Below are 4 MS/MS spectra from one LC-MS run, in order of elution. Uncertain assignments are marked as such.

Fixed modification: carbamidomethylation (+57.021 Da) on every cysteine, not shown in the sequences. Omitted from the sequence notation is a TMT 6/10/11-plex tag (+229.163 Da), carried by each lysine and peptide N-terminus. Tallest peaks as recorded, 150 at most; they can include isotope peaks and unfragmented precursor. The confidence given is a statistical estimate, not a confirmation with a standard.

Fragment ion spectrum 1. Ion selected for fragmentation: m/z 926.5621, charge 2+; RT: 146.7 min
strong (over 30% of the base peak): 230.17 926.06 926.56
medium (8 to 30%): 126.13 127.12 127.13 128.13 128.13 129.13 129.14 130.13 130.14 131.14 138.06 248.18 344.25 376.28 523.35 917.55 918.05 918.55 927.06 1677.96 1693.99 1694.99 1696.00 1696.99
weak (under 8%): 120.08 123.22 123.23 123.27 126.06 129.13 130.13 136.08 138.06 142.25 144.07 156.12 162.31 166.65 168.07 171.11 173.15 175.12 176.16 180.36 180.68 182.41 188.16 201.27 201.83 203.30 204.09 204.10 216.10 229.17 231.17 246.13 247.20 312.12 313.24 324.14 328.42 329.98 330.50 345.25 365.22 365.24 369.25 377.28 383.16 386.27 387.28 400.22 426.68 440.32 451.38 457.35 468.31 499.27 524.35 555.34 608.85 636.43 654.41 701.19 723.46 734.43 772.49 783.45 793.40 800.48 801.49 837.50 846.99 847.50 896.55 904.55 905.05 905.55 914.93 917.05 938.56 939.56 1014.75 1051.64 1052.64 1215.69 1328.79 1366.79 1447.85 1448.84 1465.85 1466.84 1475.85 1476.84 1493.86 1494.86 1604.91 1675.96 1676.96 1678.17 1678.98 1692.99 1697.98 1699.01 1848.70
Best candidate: RVSVELTNSLFK picked at isotope +1
ID confidence: 99%
Molecular formula: C78[13C]8H145N19[15N]2O23; Matched intensity: 70%; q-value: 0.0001; Organism: Homo sapiens; Stretches of unproven order: S3-E5
Ions assigned:
120.08	imm(F)
126.13	tag reporter
127.12	tag reporter
127.13	tag reporter
128.13	tag reporter
128.13	tag reporter
129.13	tag reporter
129.13	tag reporter
129.14	tag reporter
130.13	tag reporter
130.13	tag reporter
130.14	tag reporter
131.14	tag reporter
230.17	intact tag
231.17	intact tag isotope
376.28	y1
377.28	y1 isotope
386.27	b1
387.28	b1 isotope
457.35	a2
468.31	b2-NH3
523.35	y2
524.35	y2 isotope
555.34	b3-NH3
636.43	y3
654.41	b4-NH3
723.46	y4
772.49	a5
783.45	b5-NH3
800.48	b5
801.49	b5 isotope
837.50	y5
896.55	b6-NH3
917.05	prec-H2O 2+
917.55	prec-NH3 2+
918.05	prec-NH3 2+ isotope
918.55	prec-NH3 2+ 2nd isotope
926.06	prec 2+
926.56	prec 2+ isotope
927.06	prec 2+ 2nd isotope
938.56	y6
939.56	y6 isotope
1051.64	y7
1052.64	y7 isotope
1215.69	b9
1328.79	b10
1366.79	y10
1447.85	y11-H2O
1465.85	y11
1466.84	y11 isotope
1475.85	b11
1476.84	b11 isotope

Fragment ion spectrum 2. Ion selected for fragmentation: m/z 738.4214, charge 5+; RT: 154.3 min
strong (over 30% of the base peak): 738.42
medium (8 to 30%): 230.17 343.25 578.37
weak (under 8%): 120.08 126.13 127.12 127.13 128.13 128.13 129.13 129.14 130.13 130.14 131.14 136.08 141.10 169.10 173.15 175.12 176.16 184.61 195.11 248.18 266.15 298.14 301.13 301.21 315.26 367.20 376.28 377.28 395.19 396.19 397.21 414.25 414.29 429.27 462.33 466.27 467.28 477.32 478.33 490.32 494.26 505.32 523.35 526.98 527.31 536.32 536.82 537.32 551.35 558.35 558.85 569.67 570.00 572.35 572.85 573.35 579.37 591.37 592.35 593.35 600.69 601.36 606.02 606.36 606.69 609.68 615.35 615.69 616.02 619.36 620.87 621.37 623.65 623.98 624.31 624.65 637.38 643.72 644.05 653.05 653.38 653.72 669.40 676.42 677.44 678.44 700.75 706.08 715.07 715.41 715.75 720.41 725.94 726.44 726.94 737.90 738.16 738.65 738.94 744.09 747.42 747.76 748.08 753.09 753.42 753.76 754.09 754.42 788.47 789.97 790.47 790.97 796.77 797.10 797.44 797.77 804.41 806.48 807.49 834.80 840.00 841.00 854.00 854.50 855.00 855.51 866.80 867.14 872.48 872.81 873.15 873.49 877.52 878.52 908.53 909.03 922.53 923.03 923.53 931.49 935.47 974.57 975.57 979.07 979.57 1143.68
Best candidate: ALHPREPLPPIQQHIWNMLNPPAEVTTK picked at isotope +2
ID confidence: 80%
Also possible: ALHPREPLPPIQQHIWN(deam)MLNPPAEVTTK picked at isotope +1, probability 5%
Organism: Homo sapiens
Ions assigned for the leading candidate:
126.13	tag reporter
127.12	tag reporter
127.13	tag reporter
128.13	tag reporter
128.13	tag reporter
129.13	tag reporter
129.14	tag reporter
130.13	tag reporter
130.14	tag reporter
131.14	tag reporter
141.10	int(PA-CO)
169.10	int(PA)
195.11	int(PP)
230.17	intact tag
266.15	int(PPA)
298.14	int(PAE)
301.13	int(WN)
301.21	b1
376.28	y1
377.28	y1 isotope
395.19	int(PPAE)
396.19	int(PPAE) isotope
397.21	int(PAEV)
414.25	b9 3+
414.29	b2
467.28	b6 2+
477.32	y2
478.33	y2 isotope
494.26	int(PPAEV)
523.35	a3
526.98	b12 3+
527.31	y8-H2O 2+
536.32	y8 2+
536.82	y8 2+ isotope
537.32	y8 2+ 2nd isotope
551.35	b3
569.67	b13 3+
570.00	b13 3+ isotope
572.35	b8 2+
572.85	b8 2+ isotope
573.35	b8 2+ 2nd isotope
578.37	y3
579.37	y3 isotope
615.35	b14 3+
615.69	b14 3+ isotope
616.02	b14 3+ 2nd isotope
620.87	b9 2+
621.37	b9 2+ isotope
653.05	b15 3+
653.38	b15 3+ isotope
653.72	b15 3+ 2nd isotope
669.40	b10 2+
677.44	y4
678.44	y4 isotope
715.07	b16 3+
715.41	b16 3+ isotope
715.75	b16 3+ 2nd isotope
725.94	b11 2+
726.44	b11 2+ isotope
726.94	b11 2+ 2nd isotope
753.09	b17 3+
753.42	b17 3+ isotope
753.76	b17 3+ 2nd isotope
754.09	b17 3+ 3rd isotope
788.47	y5-H2O
789.97	b12 2+
790.47	b12 2+ isotope
790.97	b12 2+ 2nd isotope
796.77	b18 3+
797.10	b18 3+ isotope
797.44	b18 3+ 2nd isotope
797.77	b18 3+ 3rd isotope
806.48	y5
807.49	y5 isotope
854.00	b13 2+
854.50	b13 2+ isotope
855.00	b13 2+ 2nd isotope
855.51	b13 2+ 3rd isotope
872.48	b20 3+
872.81	b20 3+ isotope
873.15	b20 3+ 2nd isotope
873.49	b20 3+ 3rd isotope
877.52	y6
878.52	y6 isotope
922.53	b14 2+
923.03	b14 2+ isotope
923.53	b14 2+ 2nd isotope
974.57	y7
975.57	y7 isotope
979.07	b15 2+
979.57	b15 2+ isotope
1143.68	b8

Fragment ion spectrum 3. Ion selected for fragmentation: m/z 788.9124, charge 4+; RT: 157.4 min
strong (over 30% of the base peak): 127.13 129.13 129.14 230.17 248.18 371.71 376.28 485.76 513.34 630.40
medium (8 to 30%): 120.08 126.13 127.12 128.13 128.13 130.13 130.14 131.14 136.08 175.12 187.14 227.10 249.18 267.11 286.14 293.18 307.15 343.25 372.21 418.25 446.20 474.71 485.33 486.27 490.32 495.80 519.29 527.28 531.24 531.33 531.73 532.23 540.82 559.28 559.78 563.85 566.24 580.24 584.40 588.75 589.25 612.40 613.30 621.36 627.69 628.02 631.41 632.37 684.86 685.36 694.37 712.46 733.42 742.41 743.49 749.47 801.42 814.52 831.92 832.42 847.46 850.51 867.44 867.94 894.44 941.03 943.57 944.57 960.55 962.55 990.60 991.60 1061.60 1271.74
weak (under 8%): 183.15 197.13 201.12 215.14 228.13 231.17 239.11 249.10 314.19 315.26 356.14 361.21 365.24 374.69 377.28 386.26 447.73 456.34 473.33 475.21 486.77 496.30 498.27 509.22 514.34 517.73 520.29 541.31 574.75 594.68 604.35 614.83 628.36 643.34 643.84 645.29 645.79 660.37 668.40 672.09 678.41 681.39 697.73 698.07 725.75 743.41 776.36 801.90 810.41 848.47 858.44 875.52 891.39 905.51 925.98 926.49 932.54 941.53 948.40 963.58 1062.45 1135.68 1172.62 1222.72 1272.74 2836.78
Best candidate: MHDYDGNNLLDGLELSTAITHVHK picked at isotope +1
ID confidence: 99%
Molecular formula: C132[13C]8H221N35[15N]2O43S; Matched intensity: 38%; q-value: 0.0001; Organism: Homo sapiens; Stretches of unproven order: L10-E14, T17-I19
Ions assigned:
126.13	tag reporter
127.12	tag reporter
127.13	tag reporter
128.13	tag reporter
128.13	tag reporter
129.13	tag reporter
129.14	tag reporter
130.13	tag reporter
130.14	tag reporter
131.14	tag reporter
136.08	imm(Y)
230.17	intact tag
231.17	intact tag isotope
286.14	int(LDG)
307.15	b3 2+
361.21	b1
376.28	y1
377.28	y1 isotope
446.20	b5 2+
474.71	b6 2+
475.21	b6 2+ isotope
498.27	b2
513.34	y2
514.34	y2 isotope
531.73	b7 2+
532.23	b7 2+ isotope
580.24	b8-NH3 2+
588.75	b8 2+
589.25	b8 2+ isotope
612.40	y3
613.30	b3
645.29	b9 2+
645.79	b9 2+ isotope
668.40	y10 2+
749.47	y4
776.36	b4
850.51	y5
891.39	b5
948.40	b6
1062.45	b7
1135.68	y8
1222.72	y9

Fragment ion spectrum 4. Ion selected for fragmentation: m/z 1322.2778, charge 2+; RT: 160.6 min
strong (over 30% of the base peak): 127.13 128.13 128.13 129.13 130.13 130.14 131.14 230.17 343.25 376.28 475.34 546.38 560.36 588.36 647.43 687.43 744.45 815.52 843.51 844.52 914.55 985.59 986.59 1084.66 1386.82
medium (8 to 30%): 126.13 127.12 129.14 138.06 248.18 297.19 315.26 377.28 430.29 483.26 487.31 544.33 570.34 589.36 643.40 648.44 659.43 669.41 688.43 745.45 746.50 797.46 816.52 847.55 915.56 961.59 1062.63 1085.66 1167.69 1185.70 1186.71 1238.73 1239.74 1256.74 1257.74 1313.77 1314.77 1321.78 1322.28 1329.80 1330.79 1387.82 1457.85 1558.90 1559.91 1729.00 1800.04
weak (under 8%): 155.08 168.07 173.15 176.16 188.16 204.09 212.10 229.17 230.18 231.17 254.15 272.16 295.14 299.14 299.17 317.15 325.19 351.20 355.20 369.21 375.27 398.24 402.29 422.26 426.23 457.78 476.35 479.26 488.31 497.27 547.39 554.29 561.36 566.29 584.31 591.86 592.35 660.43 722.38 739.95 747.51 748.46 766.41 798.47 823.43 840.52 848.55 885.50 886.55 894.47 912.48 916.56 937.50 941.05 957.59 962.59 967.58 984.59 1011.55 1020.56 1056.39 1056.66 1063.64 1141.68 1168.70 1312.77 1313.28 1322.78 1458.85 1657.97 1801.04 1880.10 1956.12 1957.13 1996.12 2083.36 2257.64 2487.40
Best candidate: LSGTVGVAAVTAGPGLTNTVTAVK picked at isotope +1
ID confidence: 99%
Molecular formula: C111[13C]8H206N28[15N]2O36; Matched intensity: 91%; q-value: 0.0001; Organism: Homo sapiens; Stretches of unproven order: P14-L16
Ions assigned:
126.13	tag reporter
127.12	tag reporter
127.13	tag reporter
128.13	tag reporter
128.13	tag reporter
129.13	tag reporter
129.14	tag reporter
130.13	tag reporter
130.14	tag reporter
131.14	tag reporter
155.08	int(GP)
212.10	int(GPG)
230.17	intact tag
231.17	intact tag isotope
254.15	int(AVT-H2O)
272.16	int(AVT)
299.14	int(TNT-H2O)
299.17	int(GVAA)
315.26	a1
317.15	int(TNT)
325.19	int(GPGL)
343.25	b1
369.21	int(PGLT)
376.28	y1
377.28	y1 isotope
402.29	a2
430.29	b2
475.34	y2
476.35	y2 isotope
483.26	int(PGLTN)
487.31	b3
488.31	b3 isotope
546.38	y3
547.39	y3 isotope
560.36	a4
561.36	a4 isotope
570.34	b4-H2O
584.31	int(PGLTNT)
588.36	b4
589.36	b4 isotope
647.43	y4
648.44	y4 isotope
659.43	a5
660.43	a5 isotope
669.41	b5-H2O
687.43	b5
688.43	b5 isotope
744.45	b6
745.45	b6 isotope
746.50	y5
747.51	y5 isotope
815.52	a7
816.52	a7 isotope
843.51	b7
844.52	b7 isotope
847.55	y6
848.55	y6 isotope
886.55	a8
914.55	b8
915.56	b8 isotope
916.56	b8 2nd isotope
941.05	y18-H2O 2+
957.59	a9
961.59	y7
962.59	y7 isotope
967.58	b9-H2O
985.59	b9
986.59	b9 isotope
1056.66	a10
1062.63	y8
1063.64	y8 isotope
1084.66	b10
1085.66	b10 isotope
1167.69	b11-H2O
1168.70	b11-H2O isotope
1185.70	b11
1186.71	b11 isotope
1238.73	b12-H2O
1239.74	b12-H2O isotope
1256.74	b12
1257.74	b12 isotope
1312.77	prec-H2O 2+
1313.28	prec-H2O 2+ isotope
1313.77	b13
1314.77	b13 isotope
1321.78	prec 2+
1322.28	prec 2+ isotope
1322.78	prec 2+ 2nd isotope
1329.80	y11
1330.79	y11 isotope
1386.82	y12
1387.82	y12 isotope
1457.85	y13
1458.85	y13 isotope
1558.90	y14
1559.91	y14 isotope
1657.97	y15
1729.00	y16
1800.04	y17
1801.04	y17 isotope
1956.12	y19
1957.13	y19 isotope
1996.12	b20

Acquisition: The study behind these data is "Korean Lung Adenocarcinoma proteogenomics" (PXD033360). Sample from Homo sapiens. Experimental condition: material: lung tissue; clinical group: never-smoker lung adenocarcinoma without EGFR or ALK alteration; extract: tryptic peptides, high-pH reversed-phase fraction, global proteome; fraction: 20. The sample was digested using trypsin. Fragmentation by HCD; spectra measured on Q Exactive.